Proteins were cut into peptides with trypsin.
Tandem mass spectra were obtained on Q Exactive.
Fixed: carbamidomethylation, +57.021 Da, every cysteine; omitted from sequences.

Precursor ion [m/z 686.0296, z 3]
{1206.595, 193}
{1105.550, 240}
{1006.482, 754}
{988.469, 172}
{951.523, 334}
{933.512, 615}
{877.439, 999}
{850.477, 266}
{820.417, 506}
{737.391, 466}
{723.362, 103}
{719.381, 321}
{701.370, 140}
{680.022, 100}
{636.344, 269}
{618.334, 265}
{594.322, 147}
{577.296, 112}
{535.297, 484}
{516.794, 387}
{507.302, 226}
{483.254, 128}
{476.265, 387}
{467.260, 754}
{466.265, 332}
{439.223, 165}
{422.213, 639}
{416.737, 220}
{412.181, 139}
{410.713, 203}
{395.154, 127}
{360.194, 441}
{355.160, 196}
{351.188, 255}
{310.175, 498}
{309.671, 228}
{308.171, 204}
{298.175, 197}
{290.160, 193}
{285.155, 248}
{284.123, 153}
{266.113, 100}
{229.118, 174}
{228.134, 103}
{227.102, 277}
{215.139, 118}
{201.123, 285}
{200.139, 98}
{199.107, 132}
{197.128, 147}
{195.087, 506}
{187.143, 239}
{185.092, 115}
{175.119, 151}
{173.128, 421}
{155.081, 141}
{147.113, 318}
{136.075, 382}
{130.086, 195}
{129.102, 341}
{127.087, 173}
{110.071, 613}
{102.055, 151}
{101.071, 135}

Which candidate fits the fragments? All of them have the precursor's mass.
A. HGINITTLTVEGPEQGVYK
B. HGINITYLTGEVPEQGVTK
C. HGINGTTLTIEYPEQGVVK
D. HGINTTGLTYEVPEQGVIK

The answer is A. Count of matched b and y ions: 21 for A, 6 for B, 5 for C and 4 for D.

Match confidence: very strong, 99%
Labelled peaks:
101.071,imm Q
102.055,imm E
110.071,imm H
127.087,internal GP-CO
129.102,y1-H2O
130.086,y1-NH3
136.075,imm Y
147.113,y1
155.081,internal GP
173.128,internal TV-CO
187.143,internal IT-CO
195.087,b2
197.128,internal IT-H2O
199.107,internal PE-CO
200.139,internal IN-CO
201.123,internal TV
215.139,internal IT
227.102,internal PE
228.134,internal IN
229.118,internal VE
266.113,internal EGP-H2O
284.123,internal EGP
285.155,internal GIN
290.160,b3-H2O
308.171,b3
309.671,b6-H2O²⁺
310.175,y2
355.160,internal PEQ
360.194,b7-H2O²⁺
410.713,y7²⁺
412.181,internal GPEQ
416.737,b8-H2O²⁺
422.213,b4
439.223,y8²⁺
466.265,y4
467.260,b9-H2O²⁺
476.265,b9²⁺
507.302,a5
516.794,b10-H2O²⁺
535.297,b5
577.296,y5-NH3
594.322,y5
618.334,b6-H2O
636.344,b6
680.022,prec-H2O³⁺
719.381,b7-H2O
723.362,y6
737.391,b7
820.417,y7
850.477,b8
877.439,y8
933.512,b9-H2O
951.523,b9
988.469,y9-H2O
1006.482,y9
1105.550,y10
1206.595,y11